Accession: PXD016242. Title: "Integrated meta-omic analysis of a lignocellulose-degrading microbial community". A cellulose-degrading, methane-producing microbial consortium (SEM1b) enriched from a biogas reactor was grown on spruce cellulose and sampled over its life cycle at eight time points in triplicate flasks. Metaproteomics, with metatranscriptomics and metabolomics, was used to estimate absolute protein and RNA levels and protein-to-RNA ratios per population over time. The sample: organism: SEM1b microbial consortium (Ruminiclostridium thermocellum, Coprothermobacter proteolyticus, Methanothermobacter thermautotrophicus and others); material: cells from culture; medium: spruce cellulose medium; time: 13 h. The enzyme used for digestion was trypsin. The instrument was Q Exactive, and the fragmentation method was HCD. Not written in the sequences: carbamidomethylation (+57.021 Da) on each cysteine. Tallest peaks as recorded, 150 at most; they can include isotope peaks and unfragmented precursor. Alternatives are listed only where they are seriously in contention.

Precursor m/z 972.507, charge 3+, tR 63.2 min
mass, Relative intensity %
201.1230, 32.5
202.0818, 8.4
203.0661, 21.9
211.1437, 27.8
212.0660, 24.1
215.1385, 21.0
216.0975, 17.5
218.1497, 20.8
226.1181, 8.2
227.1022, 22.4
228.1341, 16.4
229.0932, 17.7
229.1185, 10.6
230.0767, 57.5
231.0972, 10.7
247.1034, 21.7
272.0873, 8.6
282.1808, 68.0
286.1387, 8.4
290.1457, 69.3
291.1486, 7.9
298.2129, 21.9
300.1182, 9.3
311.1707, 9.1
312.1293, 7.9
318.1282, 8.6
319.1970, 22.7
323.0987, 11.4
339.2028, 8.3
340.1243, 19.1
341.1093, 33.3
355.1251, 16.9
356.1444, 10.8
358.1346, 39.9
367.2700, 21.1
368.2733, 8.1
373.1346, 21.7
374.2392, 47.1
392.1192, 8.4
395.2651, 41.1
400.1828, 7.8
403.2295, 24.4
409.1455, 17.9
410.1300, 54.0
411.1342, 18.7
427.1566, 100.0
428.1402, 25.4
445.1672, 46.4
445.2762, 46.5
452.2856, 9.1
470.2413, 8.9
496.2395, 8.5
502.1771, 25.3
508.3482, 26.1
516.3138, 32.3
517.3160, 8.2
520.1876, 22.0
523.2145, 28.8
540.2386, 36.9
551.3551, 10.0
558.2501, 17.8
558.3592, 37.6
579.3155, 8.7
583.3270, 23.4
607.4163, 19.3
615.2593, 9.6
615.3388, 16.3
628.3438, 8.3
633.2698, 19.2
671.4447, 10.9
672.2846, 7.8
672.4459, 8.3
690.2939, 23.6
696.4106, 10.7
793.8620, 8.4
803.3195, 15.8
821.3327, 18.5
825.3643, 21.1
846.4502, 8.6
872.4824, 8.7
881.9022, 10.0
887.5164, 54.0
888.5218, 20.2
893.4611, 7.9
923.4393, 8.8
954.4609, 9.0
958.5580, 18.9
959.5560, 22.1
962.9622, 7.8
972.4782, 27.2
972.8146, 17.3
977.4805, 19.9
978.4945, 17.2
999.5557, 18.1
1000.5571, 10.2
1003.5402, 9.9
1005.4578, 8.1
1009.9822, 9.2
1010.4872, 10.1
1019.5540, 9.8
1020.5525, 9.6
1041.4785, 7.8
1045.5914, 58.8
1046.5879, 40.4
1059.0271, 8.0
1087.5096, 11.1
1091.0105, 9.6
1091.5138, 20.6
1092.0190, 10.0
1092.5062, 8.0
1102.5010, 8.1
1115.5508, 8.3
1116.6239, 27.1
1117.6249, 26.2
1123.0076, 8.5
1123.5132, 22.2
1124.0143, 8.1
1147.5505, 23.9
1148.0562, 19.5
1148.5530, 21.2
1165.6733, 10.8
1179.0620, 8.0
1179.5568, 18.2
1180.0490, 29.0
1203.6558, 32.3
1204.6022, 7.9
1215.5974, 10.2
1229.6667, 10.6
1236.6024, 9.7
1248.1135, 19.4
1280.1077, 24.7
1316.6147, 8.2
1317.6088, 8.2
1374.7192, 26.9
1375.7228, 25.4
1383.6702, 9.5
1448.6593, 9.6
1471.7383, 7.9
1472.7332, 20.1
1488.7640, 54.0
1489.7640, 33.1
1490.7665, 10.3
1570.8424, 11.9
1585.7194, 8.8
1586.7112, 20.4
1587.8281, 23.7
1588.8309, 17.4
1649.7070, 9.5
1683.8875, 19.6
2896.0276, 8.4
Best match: SDSTELGMPLAILVNGNSASASEILAGAVK (prob. 0.98)
PTMs: none
Chemical formula: C124H211N33O45S
Explained intensity: 38%
Backbone bonds with an ion: 20 of 29
Order taken from the database: S1-D2, S3-E5, L10-A11, G16-N17, S22-E23, G27-K30
Labelled peaks:
mz,ion
374.2392,y4
445.2762,y5
558.3592,y6
671.4447,y7
887.5164,y9
958.5580,y10
1045.5914,y11
1116.6239,y12
1203.6558,y13
1374.7192,y15
1488.7640,y16
1587.8281,y17
999.5557,y21++
203.0661,b2
520.1876,b5
633.2698,b6
690.2939,b7
821.3327,b8
1102.5010,b11
1215.5974,b12
1471.7383,y16-NH3
1683.8875,y18-NH3
272.0873,b3-H2O
373.1346,b4-H2O
502.1771,b5-H2O
615.2593,b6-H2O
672.2846,b7-H2O
803.3195,b8-H2O
228.1341,GAV internal
282.1808,PLA internal
298.2129,LAI internal
300.1182,STE-H2O internal
318.1282,STE internal
395.2651,PLAI internal
508.3482,PLAIL internal
607.4163,PLAILV internal
672.4459,y7 isotope
888.5218,y9 isotope
959.5560,y10 isotope
1046.5879,y11 isotope
1117.6249,y12 isotope
1375.7228,y15 isotope
1489.7640,y16 isotope
1490.7665,y16 2nd isotope
1588.8309,y17 isotope